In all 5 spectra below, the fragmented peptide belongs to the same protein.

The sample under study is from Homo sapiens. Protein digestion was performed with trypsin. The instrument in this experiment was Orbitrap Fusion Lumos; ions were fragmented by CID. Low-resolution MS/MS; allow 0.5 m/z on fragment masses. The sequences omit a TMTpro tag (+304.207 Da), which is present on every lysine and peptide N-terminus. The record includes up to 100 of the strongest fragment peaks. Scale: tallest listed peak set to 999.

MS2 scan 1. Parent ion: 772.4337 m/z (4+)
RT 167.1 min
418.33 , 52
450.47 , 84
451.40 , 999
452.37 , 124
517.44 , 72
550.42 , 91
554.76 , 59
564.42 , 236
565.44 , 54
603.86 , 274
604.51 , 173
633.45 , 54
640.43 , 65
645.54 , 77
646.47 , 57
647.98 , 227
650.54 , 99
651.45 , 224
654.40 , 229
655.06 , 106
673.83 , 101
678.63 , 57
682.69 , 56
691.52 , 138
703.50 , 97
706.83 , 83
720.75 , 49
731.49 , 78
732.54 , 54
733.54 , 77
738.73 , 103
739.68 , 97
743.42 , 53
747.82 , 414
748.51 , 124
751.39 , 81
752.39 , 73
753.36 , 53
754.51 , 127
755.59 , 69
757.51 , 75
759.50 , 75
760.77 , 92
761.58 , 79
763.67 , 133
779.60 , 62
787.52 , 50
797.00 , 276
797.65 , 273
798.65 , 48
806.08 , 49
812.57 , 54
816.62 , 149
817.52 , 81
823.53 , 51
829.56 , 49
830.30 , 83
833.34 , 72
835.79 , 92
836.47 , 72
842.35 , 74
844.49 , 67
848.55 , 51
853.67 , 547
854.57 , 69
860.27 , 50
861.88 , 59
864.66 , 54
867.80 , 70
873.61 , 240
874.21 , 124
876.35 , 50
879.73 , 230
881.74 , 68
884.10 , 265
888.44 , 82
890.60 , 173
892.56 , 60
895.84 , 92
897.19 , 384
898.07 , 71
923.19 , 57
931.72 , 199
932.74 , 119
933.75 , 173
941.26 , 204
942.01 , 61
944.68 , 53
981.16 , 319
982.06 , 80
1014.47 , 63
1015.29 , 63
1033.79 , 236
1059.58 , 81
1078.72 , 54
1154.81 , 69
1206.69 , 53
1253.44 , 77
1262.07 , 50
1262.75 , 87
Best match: LVEGLDQFTGEVISSVSELQSLK
How sure: very high
Other possibilities: n/a
Ions assigned:
| m/z | ion |
|---|---|
| 451.40 | y1 |
| 853.67 | b13++ |
| 747.82 | b11++ or y11++ |
| 897.19 | b14++ |
| 981.16 | b16-H2O++ |
| 797.00 | b12++ |
| 797.65 | y12++ |
| 564.42 | y2 |
| 1033.79 | b17++ |
| 647.98 | y9++ |
| 651.45 | y3 |
| 941.26 | y15++ |
| 931.72 | b15-H2O++ or b6 |
| 890.60 | y14++ |
| 816.62 | b5 |
| 691.52 | y10++ |
| 452.37 | y1 13C |
| 703.50 | b4 |
| 1059.58 | b7 |
| 817.52 | b5 13C |
| 517.44 | b2 |
| 779.60 | y4 |
| 892.56 | y5 |
| 633.45 | y3-H2O |
| 1078.72 | y17++ |
| 565.44 | y2 13C |
| 1206.69 | b8 |
| 418.33 | b1 |

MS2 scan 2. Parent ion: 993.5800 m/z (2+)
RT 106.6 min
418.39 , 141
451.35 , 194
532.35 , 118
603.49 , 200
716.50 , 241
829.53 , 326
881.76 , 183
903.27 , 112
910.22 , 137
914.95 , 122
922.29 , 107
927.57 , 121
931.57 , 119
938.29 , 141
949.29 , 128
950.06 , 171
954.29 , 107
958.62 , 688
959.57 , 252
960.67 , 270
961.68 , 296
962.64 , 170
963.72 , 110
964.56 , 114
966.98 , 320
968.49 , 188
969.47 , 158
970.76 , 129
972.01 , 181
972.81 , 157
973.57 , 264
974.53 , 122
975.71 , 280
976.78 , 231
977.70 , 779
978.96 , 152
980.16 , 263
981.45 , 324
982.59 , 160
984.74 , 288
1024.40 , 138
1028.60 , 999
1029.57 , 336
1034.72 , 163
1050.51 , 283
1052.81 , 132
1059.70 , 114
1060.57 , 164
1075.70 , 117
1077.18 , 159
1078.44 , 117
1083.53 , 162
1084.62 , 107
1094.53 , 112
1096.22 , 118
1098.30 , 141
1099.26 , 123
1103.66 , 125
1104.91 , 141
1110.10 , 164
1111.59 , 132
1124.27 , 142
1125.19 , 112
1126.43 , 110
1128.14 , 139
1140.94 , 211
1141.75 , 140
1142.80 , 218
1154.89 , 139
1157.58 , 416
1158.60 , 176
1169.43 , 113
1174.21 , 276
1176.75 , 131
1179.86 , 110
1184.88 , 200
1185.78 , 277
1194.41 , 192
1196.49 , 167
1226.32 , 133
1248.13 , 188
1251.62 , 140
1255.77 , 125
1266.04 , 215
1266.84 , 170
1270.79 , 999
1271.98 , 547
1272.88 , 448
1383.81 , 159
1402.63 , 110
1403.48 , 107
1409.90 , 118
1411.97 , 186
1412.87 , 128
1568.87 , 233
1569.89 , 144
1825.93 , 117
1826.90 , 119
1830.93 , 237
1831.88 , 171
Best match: LNALLEPGGVLTISER
How sure: very high
Other possibilities: n/a
Ions assigned:
| m/z | ion |
|---|---|
| 1028.60 | y10 |
| 1270.79 | y12 |
| 958.62 | b6 |
| 1271.98 | y12 13C |
| 1157.58 | y11 |
| 1029.57 | y10 13C |
| 829.53 | b5 |
| 984.74 | precursor-H2O++ |
| 959.57 | b6 13C |
| 716.50 | b4 |
| 1568.87 | y15 |
| 603.49 | b3 |
| 1158.60 | y11 13C |
| 1383.81 | y13 |
| 1569.89 | y15 13C |
| 418.39 | b1 |
| 931.57 | y9 |
| 532.35 | b2 |

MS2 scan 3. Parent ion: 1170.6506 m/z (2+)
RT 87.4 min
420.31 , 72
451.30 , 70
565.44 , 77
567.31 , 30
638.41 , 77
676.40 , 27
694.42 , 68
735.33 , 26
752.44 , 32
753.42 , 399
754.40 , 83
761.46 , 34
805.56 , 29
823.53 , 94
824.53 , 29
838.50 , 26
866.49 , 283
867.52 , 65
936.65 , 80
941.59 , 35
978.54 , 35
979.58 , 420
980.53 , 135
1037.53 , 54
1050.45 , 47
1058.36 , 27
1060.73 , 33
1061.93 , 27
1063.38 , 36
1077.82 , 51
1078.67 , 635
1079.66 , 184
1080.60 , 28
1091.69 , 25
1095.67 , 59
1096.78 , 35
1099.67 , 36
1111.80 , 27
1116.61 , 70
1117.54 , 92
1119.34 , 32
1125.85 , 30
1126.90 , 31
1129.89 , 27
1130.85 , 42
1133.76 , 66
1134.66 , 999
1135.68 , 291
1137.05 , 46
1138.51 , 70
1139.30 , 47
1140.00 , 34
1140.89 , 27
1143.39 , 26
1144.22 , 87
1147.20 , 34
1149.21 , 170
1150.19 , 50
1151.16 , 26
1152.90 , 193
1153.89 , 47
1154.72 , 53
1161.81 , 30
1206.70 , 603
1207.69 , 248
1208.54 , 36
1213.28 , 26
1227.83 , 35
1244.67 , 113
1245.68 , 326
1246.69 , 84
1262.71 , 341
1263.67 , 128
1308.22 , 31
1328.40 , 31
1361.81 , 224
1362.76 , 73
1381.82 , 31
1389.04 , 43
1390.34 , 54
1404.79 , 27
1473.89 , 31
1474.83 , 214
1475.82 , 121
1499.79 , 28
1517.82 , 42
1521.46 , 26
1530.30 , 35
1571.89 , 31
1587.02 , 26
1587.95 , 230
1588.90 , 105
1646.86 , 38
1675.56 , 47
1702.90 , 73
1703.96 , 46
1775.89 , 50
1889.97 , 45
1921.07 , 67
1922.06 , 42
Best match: DFADILVQPTLEENK
How sure: very high
Other possibilities: n/a
Ions assigned:
| m/z | ion |
|---|---|
| 1134.66 | y7 |
| 1078.67 | b7 |
| 1206.70 | b8 |
| 979.58 | b6 |
| 753.42 | b4 |
| 1262.71 | y8 |
| 1245.68 | y8-NH3 |
| 1135.68 | y7 13C |
| 866.49 | b5 |
| 1207.69 | b8 13C |
| 1587.95 | y11 |
| 1361.81 | y9 |
| 1474.83 | y10 |
| 1079.66 | b7 13C |
| 980.53 | b6 13C |
| 1263.67 | y8 13C |
| 1475.82 | y10 13C |
| 1244.67 | y8-H2O |
| 1588.90 | y11 13C |
| 823.53 | y4 |
| 1117.54 | y7-NH3 |
| 1246.69 | y8-NH3 13C |
| 754.40 | b4 13C |
| 936.65 | y5 |
| 638.41 | b3 |
| 565.44 | y2 |
| 1362.76 | y9 13C |
| 1702.90 | y12 |
| 420.31 | b1 |
| 451.30 | y1 |
| 1116.61 | y7-H2O |
| 694.42 | y3 |
| 1921.07 | y14 |
| 867.52 | b5 13C |
| 1037.53 | y6 |
| 1775.89 | b13 |
| 1703.96 | y12 13C |
| 1889.97 | b14 |
| 1922.06 | y14 13C |
| 1517.82 | b11 |
| 1646.86 | b12 |
| 1161.81 | precursor-H2O++ |
| 567.31 | b2 |
| 824.53 | y4 13C |
| 805.56 | y4-H2O |
| 1499.79 | b11-H2O |
| 676.40 | y3-H2O |
| 1404.79 | b10 |
| 735.33 | b4-H2O |
| 838.50 | a5 |

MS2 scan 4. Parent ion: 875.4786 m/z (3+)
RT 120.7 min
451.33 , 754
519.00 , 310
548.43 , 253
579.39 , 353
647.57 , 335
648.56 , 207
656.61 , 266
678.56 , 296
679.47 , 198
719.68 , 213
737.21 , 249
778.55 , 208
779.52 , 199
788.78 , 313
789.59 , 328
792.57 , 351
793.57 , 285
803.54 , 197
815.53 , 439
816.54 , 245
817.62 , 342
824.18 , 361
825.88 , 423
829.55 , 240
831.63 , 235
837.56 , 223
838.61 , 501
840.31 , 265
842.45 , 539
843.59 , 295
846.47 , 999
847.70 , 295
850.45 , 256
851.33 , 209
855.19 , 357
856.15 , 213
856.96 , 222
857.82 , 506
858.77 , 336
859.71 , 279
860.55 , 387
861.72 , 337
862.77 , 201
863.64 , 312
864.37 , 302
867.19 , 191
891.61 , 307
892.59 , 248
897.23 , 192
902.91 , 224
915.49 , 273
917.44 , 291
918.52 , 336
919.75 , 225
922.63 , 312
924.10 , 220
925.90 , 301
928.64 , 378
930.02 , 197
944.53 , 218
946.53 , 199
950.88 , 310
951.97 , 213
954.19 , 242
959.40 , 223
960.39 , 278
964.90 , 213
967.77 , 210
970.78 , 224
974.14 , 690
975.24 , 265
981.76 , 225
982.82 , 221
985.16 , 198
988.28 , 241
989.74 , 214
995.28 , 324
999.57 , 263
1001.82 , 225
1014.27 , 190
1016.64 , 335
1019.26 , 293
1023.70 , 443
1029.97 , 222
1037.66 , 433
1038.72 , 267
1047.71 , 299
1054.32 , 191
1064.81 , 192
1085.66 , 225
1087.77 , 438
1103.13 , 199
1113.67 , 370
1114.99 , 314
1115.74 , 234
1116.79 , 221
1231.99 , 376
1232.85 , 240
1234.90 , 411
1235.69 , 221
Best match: LLEDDFWADVSTLHVQK
How sure: very high
Other possibilities: n/a
Ions assigned:
| m/z | ion |
|---|---|
| 451.33 | y1 |
| 974.14 | b14++ |
| 1023.70 | b15++ |
| 815.53 | y4 |
| 1087.77 | b16++ |
| 1037.66 | b6 |
| 928.64 | y5 |
| 579.39 | y2 |
| 789.59 | b11-H2O++ |
| 925.90 | y13++ |
| 1047.71 | y15++ |
| 678.56 | y3 |
| 1038.72 | b6 13C |
| 816.54 | y4 13C |

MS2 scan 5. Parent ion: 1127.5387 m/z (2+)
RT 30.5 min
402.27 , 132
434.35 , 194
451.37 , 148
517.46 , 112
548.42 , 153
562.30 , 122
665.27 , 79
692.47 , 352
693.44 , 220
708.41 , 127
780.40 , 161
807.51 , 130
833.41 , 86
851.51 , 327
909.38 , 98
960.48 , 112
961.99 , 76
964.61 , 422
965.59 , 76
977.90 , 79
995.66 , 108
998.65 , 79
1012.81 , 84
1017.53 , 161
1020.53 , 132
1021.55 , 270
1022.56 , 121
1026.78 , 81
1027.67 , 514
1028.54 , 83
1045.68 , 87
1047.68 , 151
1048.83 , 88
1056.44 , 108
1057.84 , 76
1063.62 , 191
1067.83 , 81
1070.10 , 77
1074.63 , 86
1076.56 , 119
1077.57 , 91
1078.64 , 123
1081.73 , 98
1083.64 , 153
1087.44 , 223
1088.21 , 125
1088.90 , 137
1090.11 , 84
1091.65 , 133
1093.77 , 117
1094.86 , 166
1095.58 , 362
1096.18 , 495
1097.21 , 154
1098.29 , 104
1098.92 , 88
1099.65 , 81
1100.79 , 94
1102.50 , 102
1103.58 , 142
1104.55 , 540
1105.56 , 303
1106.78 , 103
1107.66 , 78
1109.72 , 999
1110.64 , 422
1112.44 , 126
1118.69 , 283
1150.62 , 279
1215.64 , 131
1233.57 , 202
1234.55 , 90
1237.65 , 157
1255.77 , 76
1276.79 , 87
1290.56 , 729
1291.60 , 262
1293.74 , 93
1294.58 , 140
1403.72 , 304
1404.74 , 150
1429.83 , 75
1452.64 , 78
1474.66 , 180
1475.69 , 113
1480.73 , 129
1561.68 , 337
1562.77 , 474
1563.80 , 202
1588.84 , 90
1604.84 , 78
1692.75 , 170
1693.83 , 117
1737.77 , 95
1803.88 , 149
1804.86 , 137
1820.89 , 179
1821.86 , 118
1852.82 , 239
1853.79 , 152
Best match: EQMSALGESGWQEDINR
How sure: very high
Other possibilities: n/a
Ions assigned:
| m/z | ion |
|---|---|
| 1290.56 | y11 |
| 1104.55 | y9 |
| 964.61 | b6 |
| 1561.68 | y14 |
| 851.51 | b5 |
| 1403.72 | y12 |
| 1105.56 | y9 13C |
| 1118.69 | precursor-H2O++ |
| 1150.62 | b8 |
| 1021.55 | b7 |
| 1291.60 | y11 13C |
| 1852.82 | b14 |
| 693.44 | b3 |
| 1233.57 | y10 |
| 434.35 | b1 |
| 1474.66 | y13 |
| 1820.89 | y16 |
| 1692.75 | y15 |
| 780.40 | b4 |
| 1017.53 | y8 |
| 1237.65 | b9 |
| 1853.79 | b14 13C |
| 1404.74 | y12 13C |
| 1803.88 | y16-NH3 |
| 1294.58 | b10 |
| 1804.86 | y16-NH3 13C |
| 402.27 | y3 |
| 1480.73 | b11 |
| 562.30 | b2 |
| 1022.56 | b7 13C |
| 1821.86 | y16 13C |
| 1693.83 | y15 13C |
| 1475.69 | y13 13C |
| 960.48 | y7 |
| 517.46 | y4 |
| 1737.77 | b13 |
| 1234.55 | y10 13C |
| 833.41 | b5-H2O |
| 665.27 | a3 |
| 1452.64 | a11 |
| 965.59 | b6 13C |

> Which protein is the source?
Midasin (MDN1, Q9NU22).